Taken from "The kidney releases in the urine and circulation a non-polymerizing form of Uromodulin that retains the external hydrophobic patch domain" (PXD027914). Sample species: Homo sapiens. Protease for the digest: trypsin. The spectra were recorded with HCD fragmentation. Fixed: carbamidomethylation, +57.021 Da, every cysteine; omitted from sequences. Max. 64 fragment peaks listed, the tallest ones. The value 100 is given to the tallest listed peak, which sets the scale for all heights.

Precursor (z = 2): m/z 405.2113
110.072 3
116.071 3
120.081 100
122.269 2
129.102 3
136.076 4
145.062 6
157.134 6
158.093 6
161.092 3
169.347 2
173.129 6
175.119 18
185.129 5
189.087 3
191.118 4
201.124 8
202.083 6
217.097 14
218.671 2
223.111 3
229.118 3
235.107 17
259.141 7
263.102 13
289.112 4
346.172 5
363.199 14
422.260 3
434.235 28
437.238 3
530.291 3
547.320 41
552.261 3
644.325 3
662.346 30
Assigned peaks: 175.119 is y1 +R; 363.199 is y3 +ST; 434.235 is y4 +A; 547.320 is y5 +L; 662.346 is y6 +D; 263.102 is b2 +FD; 158.093 is y1-17; 259.141 is y2-17; 346.172 is y3-17; 530.291 is y5-17; 235.107 is a2; 157.134 is LA-28 internal; 161.092 is ST-28 internal; 185.129 is LA internal; 189.087 is ST internal; 201.124 is DL-28 internal; 229.118 is DL internal; 120.081 is immonium F
Candidate sequences:
1. FDLASTR [confident, 99%]
Modifications: none
Formula: C35H56N10O12
Calculated monoisotopic mass: 808.4079 Da
Precursor mass error: +0.2 ppm
Share of listed intensity explained: 81%
Backbone bonds with an ion: 5 of 6
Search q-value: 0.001
Source protein: Corticosteroid-binding globulin (SERPINA6, P08185)
Location: 211-217
Protein's organism: Homo sapiens
Observed mass: 808.408 Da
Stretches of unproven order: S5-T6